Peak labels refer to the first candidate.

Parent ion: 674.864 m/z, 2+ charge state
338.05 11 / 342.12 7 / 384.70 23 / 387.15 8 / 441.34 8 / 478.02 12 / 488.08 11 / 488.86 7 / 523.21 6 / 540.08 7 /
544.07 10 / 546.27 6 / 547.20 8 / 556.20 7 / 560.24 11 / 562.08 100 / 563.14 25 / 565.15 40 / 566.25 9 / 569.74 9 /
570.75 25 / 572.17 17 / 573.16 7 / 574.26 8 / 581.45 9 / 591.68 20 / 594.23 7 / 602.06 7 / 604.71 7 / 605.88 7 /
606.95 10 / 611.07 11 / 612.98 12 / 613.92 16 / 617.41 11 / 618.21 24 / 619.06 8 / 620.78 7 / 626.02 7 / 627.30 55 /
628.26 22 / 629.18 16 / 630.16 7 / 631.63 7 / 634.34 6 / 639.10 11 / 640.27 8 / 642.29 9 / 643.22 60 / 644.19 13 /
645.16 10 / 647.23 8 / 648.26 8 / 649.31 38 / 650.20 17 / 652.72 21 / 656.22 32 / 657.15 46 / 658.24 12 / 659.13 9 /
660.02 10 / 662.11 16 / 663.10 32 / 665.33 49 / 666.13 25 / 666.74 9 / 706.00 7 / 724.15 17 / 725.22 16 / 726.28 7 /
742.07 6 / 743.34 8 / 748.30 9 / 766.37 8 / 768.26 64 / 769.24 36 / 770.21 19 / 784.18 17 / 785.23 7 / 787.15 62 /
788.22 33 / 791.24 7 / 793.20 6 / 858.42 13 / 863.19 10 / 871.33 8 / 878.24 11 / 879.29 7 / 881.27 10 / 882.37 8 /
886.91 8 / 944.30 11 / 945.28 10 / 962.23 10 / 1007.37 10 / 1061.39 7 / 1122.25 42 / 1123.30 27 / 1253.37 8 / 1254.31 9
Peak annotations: 562.08 [y10^2+] | 1122.25 [y10] | 565.15 [y5] | 1123.30 [y10 M+1] | 1007.37 [y9] | 566.25 [y5 M+1] | 766.37 [b7-18] | 871.33 [b8] | 342.12 [b3]
Likeliest peptide: LIDESLLSTTEK
Probability correct: 99%
Could also be: n/a
Molecular formula: C58H101N13O23 | Monoisotopic mass: 1347.7133 Da | Explained intensity: 15% | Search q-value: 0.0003 | Measured neutral mass: 1347.713 Da

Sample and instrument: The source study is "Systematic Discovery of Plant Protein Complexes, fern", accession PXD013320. Species: Ceratopteris richardii. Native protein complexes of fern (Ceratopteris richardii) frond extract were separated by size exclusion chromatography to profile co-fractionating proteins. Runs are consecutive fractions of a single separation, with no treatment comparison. The peptides result from digestion with trypsin. Spectra were acquired on Orbitrap Fusion. Fragment m/z values are accurate only to about 0.5.